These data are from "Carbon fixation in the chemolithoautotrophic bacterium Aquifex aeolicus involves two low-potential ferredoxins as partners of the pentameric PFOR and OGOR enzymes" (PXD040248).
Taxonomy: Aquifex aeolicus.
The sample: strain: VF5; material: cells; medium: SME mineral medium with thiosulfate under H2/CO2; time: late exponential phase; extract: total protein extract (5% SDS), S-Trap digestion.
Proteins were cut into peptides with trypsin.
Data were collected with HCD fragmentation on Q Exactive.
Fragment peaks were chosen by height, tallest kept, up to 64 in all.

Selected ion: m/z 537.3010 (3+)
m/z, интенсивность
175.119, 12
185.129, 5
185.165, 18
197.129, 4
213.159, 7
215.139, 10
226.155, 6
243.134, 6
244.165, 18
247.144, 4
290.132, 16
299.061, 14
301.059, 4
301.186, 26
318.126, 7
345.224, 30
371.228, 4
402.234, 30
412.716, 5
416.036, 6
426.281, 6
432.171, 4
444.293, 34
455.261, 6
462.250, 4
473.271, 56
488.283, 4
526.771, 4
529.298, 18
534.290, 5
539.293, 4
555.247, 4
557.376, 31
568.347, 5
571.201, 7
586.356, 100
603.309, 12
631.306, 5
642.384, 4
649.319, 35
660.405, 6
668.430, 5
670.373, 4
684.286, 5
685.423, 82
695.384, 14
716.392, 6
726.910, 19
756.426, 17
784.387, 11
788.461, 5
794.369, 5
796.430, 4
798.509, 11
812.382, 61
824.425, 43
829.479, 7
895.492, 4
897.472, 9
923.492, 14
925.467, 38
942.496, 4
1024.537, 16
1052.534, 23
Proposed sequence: KIEYDYLVIATGPK
Match confidence: 0.99
Other possibilities: nothing close
PTMs: none; Precursor mass error: +3.0 ppm; Matched intensity: 59%; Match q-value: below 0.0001; Source protein: Sulfide-quinone reductase (sqr, O67931); Position in protein: 95-108; Species: Aquifex aeolicus
Marked peaks:
mz,ion
244.165,y2 +PK
301.186,y3 +G
402.234,y4 +T
473.271,y5 +A
586.356,y6 +I
685.423,y7 +V
798.509,y8 +L
371.228,b3 +KIE
534.290,b4 +Y
649.319,b5 +D
812.382,b6 +Y
925.467,b7 +L
1024.537,b8 +V
226.155,y2-H2O
455.261,y5-H2O
568.347,y6-H2O
631.306,b5-H2O
794.369,b6-H2O
784.387,a6
897.472,a7
185.129,int. IA
185.165,int. LV-CO
213.159,int. LV
215.139,int. IE-CO
243.134,int. IE
555.247,int. YDYL
571.201,int. EYDY